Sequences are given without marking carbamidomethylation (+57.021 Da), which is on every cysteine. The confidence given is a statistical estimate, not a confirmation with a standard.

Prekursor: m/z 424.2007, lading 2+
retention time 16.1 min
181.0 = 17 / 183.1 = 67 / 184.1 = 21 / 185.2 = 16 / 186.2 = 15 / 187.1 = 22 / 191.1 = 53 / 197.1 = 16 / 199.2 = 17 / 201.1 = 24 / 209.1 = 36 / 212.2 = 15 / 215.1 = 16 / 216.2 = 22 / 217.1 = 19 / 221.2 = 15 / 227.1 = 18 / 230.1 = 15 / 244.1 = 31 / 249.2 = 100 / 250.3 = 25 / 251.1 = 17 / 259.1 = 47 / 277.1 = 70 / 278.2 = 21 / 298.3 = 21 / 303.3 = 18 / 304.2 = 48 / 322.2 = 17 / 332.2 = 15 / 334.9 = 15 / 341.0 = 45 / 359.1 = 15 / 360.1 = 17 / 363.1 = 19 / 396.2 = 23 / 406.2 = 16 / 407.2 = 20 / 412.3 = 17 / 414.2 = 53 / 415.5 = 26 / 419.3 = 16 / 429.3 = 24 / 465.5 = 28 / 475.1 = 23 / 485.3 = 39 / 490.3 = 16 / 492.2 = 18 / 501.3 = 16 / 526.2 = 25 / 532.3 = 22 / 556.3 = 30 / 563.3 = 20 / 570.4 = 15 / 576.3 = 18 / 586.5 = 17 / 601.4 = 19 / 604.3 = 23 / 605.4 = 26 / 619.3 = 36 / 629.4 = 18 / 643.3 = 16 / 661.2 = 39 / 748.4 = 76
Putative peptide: YLHAATGD (highly likely)
Molecular formula: C37H54N10O13 | Calculated mass: 846.3872 Da | Bonds covered: 5 of 7 | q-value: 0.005
Peak assignments:
181.0 = 17 unknown / 183.1 = 67 unknown / 184.1 = 21 unknown / 185.2 = 16 unknown / 186.2 = 15 unknown / 187.1 = 22 unknown / 191.1 = 53 y2 / 197.1 = 16 unknown / 199.2 = 17 unknown / 201.1 = 24 unknown / 209.1 = 36 unknown / 212.2 = 15 unknown / 215.1 = 16 unknown / 216.2 = 22 unknown / 217.1 = 19 unknown / 221.2 = 15 unknown / 227.1 = 18 unknown / 230.1 = 15 unknown / 244.1 = 31 unknown / 249.2 = 100 a2 / 250.3 = 25 unknown / 251.1 = 17 unknown / 259.1 = 47 b2-H2O / 277.1 = 70 b2 / 278.2 = 21 unknown / 298.3 = 21 unknown / 303.3 = 18 unknown / 304.2 = 48 unknown / 322.2 = 17 unknown / 332.2 = 15 unknown / 334.9 = 15 unknown / 341.0 = 45 unknown / 359.1 = 15 unknown / 360.1 = 17 unknown / 363.1 = 19 y4 / 396.2 = 23 b3-H2O / 406.2 = 16 unknown / 407.2 = 20 unknown / 412.3 = 17 unknown / 414.2 = 53 b3 / 415.5 = 26 precursor-H2O^2 / 419.3 = 16 unknown / 429.3 = 24 unknown / 465.5 = 28 unknown / 475.1 = 23 unknown / 485.3 = 39 b4 / 490.3 = 16 unknown / 492.2 = 18 unknown / 501.3 = 16 unknown / 526.2 = 25 unknown / 532.3 = 22 unknown / 556.3 = 30 b5 / 563.3 = 20 unknown / 570.4 = 15 unknown / 576.3 = 18 unknown / 586.5 = 17 unknown / 601.4 = 19 unknown / 604.3 = 23 unknown / 605.4 = 26 unknown / 619.3 = 36 unknown / 629.4 = 18 unknown / 643.3 = 16 unknown / 661.2 = 39 unknown / 748.4 = 76 unknown

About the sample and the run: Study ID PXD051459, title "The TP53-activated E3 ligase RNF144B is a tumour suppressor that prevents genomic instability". Species: Mus musculus. Enzymatic digestion was performed using trypsin. Instrument: Orbitrap Eclipse, HCD. The fragment scans are low resolution (about ±0.5 m/z).